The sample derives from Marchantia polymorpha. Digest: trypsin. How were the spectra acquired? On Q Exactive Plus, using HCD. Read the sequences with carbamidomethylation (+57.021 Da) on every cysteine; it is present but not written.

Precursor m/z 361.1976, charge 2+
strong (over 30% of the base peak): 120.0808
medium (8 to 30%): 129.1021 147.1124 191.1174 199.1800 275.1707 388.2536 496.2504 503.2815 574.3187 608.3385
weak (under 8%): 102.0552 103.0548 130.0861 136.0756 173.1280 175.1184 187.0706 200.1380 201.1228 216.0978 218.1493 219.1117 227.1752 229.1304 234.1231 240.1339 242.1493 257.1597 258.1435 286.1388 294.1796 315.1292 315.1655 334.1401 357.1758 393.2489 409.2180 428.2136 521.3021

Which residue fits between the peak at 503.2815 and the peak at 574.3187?
The spacing comes out at 71.0372. That corresponds to alanine (A), residue mass 71.0371.

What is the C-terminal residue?
K, lysine.

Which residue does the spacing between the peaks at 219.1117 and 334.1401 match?
A difference of 115.0284 is observed; it matches aspartate (D), residue mass 115.0269.

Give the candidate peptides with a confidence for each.
FADIGAK (very strong)

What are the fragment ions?
F immonium at 120.0808; y1-H2O at 129.1021; y1-NH3 at 130.0861; y1 at 147.1124; int. AD at 187.0706; a2 at 191.1174; y2-H2O at 200.1380; y2-NH3 at 201.1228; y2 at 218.1493; b2 at 219.1117; int. IGA at 242.1493; y3-H2O at 257.1597; y3-NH3 at 258.1435; y3 at 275.1707; int. DIG at 286.1388; b3 at 334.1401; int. ADIG at 357.1758; y4 at 388.2536; y5 at 503.2815; y6 at 574.3187

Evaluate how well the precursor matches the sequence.
m/z (calc) = 361.1976; error = 0.0 ppm.

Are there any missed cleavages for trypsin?
None present.